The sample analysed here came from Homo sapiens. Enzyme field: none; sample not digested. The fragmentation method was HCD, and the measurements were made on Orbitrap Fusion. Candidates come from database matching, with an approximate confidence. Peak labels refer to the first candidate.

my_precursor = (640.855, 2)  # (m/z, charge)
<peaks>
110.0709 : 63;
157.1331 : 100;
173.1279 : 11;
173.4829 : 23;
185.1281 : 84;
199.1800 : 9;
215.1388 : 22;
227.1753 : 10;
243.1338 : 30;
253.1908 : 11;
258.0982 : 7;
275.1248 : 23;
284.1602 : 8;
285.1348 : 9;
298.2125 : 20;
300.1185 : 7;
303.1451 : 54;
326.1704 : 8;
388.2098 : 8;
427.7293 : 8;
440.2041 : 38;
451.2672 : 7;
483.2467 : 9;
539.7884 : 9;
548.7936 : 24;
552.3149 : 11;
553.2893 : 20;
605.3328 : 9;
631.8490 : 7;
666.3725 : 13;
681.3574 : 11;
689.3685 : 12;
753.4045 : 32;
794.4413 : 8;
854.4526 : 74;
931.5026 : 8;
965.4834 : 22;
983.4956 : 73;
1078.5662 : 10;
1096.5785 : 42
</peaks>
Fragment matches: 110.0709 is immonium H | 157.1331 is a_2+ | 185.1281 is b_2+ | 199.1800 is int LL-CO | 215.1388 is int LE-CO | 227.1753 is int LL | 243.1338 is int LE | 275.1248 is int HH | 285.1348 is y_2-H2O+ | 298.2125 is b_3+ | 303.1451 is y_2+ | 388.2098 is int LHH | 427.7293 is y_7++ | 440.2041 is y_3+ | 451.2672 is int SLLH | 483.2467 is y_8-H2O++ | 539.7884 is y_9-H2O++ | 548.7936 is y_9++ | 553.2893 is y_4+ | 605.3328 is y_10++ | 631.8490 is prec-H2O++ | 666.3725 is y_5+ | 753.4045 is y_6+ | 854.4526 is y_7+ | 965.4834 is y_8-H2O+ | 983.4956 is y_8+ | 1078.5662 is y_9-H2O+ | 1096.5785 is y_9+
Ranking: {"ALLETSLLHHF": "99%"}
Modified residues: none | Chemical formula: C60H93N15O16 | Calculated monoisotopic mass: 1279.6925 Da | Bond coverage: 9 of 10 | Organism: Homo sapiens | Precursor neutral mass: 1279.695 Da